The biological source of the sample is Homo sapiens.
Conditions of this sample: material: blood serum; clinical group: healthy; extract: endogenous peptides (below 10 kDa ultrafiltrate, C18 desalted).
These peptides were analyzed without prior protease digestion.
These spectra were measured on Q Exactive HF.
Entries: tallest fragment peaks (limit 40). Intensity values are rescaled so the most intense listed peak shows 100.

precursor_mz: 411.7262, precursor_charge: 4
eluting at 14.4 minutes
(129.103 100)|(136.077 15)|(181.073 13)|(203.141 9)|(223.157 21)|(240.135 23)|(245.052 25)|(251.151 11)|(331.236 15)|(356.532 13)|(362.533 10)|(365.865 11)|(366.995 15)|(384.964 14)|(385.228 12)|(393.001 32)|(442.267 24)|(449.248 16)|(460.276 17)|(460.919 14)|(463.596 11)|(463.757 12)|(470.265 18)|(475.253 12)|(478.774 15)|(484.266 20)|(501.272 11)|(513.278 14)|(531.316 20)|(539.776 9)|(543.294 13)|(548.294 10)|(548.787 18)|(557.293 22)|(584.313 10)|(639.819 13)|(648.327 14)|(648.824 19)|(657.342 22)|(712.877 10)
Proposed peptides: {"QERKRAQSEAEKLA": "90%"}
Modified residues: none | Elemental formula: C67H118N24O24 | Theoretical neutral mass: 1642.8751 Da | Error: +0.4 ppm | Matched intensity: 35% | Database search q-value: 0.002 | Organism: Homo sapiens | Neutral mass: 1642.876 Da
Matched peaks:
y4-H2O 442.27
b11^2 657.34
b9^2 557.29
y5 531.32
b8-NH3^2 484.27
b11-NH3^2 648.82
b9-NH3^2 548.79
y4 460.28
y3 331.24
b11-H2O^2 648.33
y10-NH3^2 543.29
b6^2 385.23
b12-NH3^2 712.88
b9-H2O^2 548.29
y2 203.14